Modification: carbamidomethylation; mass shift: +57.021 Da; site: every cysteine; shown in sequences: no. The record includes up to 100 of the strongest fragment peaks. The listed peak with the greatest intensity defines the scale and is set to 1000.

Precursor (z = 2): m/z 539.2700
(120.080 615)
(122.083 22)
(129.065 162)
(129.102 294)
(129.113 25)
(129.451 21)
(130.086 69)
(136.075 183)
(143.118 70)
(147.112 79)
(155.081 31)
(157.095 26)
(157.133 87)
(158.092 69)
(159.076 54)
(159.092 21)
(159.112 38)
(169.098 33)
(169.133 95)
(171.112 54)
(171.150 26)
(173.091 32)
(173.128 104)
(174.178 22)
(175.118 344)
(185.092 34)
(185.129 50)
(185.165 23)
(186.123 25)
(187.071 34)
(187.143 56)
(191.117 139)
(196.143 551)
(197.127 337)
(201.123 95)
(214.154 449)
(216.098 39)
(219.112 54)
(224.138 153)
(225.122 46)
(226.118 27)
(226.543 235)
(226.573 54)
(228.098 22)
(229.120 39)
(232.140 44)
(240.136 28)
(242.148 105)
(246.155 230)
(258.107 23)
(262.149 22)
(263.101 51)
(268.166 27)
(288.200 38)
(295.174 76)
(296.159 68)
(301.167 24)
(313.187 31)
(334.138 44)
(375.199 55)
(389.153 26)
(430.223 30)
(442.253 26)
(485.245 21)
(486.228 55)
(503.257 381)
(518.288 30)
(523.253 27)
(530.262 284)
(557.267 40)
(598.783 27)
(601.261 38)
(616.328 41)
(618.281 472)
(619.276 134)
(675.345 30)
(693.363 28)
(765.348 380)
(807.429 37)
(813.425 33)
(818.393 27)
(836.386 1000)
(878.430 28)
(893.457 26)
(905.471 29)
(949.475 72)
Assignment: QIAFDQEAR, probability 99%
Modifications: none
Calculated mass: 1076.5251 Da
Explained intensity: 59%
Bonds covered: 8 of 8
Precursor neutral mass: 1076.525 Da
Residues whose order the peaks leave open: none
Fragment annotation: y7+ 836.386, imm. F 120.080, y5+ 618.281, a2+ 214.154, y4+ 503.257, y6+ 765.348, y1+ 175.118, p-H2O++ 530.262, y2+ 246.155, b2-H2O+ 224.138, internal AF-CO 191.117, b2+ 242.148, internal IA-CO 157.133, b3-H2O+ 295.174, y8+ 949.475, y1-NH3+ 158.092, b3-NH3+ 296.159, y3+ 375.199, y4-NH3+ 486.228, internal AF 219.112, internal FD 263.101, internal IA 185.129, b2-NH3+ 225.122, internal AFD 334.138, b5-H2O+ 557.267, y5-NH3+ 601.261, b3+ 313.187, imm. R 129.113, internal QE 258.107, y4-H2O+ 485.245

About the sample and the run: Sample details: material: tomb wall material. The peptides result from digestion with trypsin. Analysis was carried out on Orbitrap Exploris 480.